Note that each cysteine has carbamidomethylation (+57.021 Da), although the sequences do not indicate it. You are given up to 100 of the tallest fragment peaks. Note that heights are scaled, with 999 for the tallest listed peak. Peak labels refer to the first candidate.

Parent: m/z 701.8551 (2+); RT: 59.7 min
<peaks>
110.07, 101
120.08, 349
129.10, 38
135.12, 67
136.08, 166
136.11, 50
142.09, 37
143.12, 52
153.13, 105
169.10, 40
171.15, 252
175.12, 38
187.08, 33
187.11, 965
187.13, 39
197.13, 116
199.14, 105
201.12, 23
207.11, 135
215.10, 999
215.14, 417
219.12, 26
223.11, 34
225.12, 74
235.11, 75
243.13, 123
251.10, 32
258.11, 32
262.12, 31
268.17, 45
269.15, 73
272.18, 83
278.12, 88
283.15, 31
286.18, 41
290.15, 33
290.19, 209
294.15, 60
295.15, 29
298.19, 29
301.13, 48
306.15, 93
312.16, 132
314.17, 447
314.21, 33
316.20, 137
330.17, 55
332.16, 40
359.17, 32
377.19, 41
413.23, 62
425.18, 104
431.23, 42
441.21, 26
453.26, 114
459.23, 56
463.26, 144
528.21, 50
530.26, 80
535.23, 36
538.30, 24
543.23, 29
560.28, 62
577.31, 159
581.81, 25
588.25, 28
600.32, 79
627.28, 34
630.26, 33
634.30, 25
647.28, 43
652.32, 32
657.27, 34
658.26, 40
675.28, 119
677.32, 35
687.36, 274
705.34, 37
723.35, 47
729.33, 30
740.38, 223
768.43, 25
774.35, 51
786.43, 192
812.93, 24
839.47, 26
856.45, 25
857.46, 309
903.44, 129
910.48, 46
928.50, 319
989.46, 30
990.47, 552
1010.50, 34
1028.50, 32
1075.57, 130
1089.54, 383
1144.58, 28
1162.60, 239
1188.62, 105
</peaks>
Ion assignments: y1 +K[+6.0201] 153.13, y2 +Y 316.20, y3 +F 463.26, y4 +N 577.31, y5 +Y 740.38, y6 +Y 903.44, y7 +S 990.47, y8 +V 1089.54, y9 +V 1188.62, b2 +DV 215.10, b3 +V 314.17, y1-H2O 135.12, y1-NH3 136.11, y2-H2O 298.19, y4-NH3 560.28, y5-NH3 723.35, a2 187.11, a3 286.18, int VV-CO 171.15, int VV 199.14, int SY-CO 223.11, int SY 251.10, int NF 262.12, int YN 278.12, int YNF 425.18, int SYYN 528.21, int YYNF 588.25, imm F 120.08, imm Y 136.08
Leading candidate: DVVVSYYNFYK[+6.0201]
Confidence: 99%
Runners-up: none
Modifications: a heavy SILAC label on K11
Molecular formula: C62[13C]6H93N13O19
Calculated monoisotopic mass: 1401.6912 Da
Precursor error: +3.2 ppm
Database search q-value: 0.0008
Neutral mass: 1401.696 Da
Stretches of unproven order: D1-V2

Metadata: Sample organism: Mus musculus. Enzyme used for proteolysis: trypsin. Instrument = Orbitrap Exploris 480; fragmentation = HCD.